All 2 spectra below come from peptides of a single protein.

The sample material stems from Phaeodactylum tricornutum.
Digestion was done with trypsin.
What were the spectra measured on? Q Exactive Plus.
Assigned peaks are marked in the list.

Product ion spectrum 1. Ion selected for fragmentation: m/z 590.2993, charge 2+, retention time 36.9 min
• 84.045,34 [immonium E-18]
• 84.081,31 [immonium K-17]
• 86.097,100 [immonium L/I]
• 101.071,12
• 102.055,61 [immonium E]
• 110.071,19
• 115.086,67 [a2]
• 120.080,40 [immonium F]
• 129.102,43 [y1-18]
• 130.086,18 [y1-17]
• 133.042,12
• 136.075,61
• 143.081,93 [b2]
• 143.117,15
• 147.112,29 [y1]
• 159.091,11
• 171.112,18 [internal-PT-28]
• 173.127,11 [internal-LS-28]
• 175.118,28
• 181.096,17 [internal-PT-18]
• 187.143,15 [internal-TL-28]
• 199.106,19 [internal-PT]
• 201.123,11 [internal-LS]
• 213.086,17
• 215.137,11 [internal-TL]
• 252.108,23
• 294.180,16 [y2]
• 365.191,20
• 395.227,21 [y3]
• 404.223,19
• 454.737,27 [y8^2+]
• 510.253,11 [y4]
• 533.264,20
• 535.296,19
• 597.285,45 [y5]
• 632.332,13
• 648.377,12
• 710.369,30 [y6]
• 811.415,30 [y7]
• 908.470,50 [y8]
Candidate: AAEPTLSDTFK (confidence 0.99)

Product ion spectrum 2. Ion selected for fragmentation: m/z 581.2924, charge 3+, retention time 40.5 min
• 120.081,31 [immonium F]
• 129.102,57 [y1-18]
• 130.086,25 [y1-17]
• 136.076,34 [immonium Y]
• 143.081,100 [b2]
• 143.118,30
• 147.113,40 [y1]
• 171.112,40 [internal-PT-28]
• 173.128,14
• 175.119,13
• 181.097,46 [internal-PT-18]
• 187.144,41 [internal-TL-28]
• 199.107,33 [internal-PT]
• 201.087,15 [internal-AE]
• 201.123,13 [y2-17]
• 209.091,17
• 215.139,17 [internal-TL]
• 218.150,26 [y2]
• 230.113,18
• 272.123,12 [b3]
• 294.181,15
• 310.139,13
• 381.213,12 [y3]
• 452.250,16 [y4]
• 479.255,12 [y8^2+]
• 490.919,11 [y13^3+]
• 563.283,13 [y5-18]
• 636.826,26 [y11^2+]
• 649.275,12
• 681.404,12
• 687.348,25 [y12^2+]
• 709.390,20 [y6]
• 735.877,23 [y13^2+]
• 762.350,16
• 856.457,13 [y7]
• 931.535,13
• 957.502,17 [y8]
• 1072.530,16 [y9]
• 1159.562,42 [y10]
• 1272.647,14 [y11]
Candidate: AAEPTLSDTFKEAYAK (confidence 0.99)

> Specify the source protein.
Obg-like ATPase homolog (PHATRDRAFT_23371, B7GBB5).

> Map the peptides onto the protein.
AAEPTLSDTFK (186-196), AAEPTLSDTFKEAYAK (186-201).

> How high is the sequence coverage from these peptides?
The peptides include 16 of the 426 residues of the protein (4%).